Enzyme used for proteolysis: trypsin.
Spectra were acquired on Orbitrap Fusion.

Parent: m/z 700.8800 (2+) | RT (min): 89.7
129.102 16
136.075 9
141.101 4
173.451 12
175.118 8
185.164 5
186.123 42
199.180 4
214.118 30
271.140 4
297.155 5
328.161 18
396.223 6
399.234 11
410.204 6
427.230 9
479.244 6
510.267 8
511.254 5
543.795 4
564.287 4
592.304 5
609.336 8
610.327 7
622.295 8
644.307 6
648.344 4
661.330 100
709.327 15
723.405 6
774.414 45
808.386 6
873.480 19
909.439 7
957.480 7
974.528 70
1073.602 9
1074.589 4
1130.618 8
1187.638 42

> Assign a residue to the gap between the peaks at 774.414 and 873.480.
The peaks are 99.066 apart, matching valine (V) with residue mass 99.068.

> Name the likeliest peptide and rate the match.
NVGGVTVLPPYER
Assignment confidence: confident, 99%
Not ruled out: none close

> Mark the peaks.
175.118 is y1, 661.330 is y5, 774.414 is y6, 873.480 is y7, 974.528 is y8, 1073.602 is y9, 1130.618 is y10, 1187.638 is y11, 214.118 is b2, 271.140 is b3, 328.161 is b4, 427.230 is b5, 644.307 is y5-NH3, 410.204 is b5-NH3, 510.267 is b6-H2O, 511.254 is b6-NH3, 609.336 is b7-H2O, 723.405 is b8-NH3, 186.123 is a2, 399.234 is a5, 136.075 is imm(Y)

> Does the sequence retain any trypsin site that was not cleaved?
None present.

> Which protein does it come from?
Glucose-1-phosphate adenylyltransferase (glgC, A0A3E2VRS8, Enterocloster citroniae), residues 81 to 93 (not unique: other genes encoding it, 1).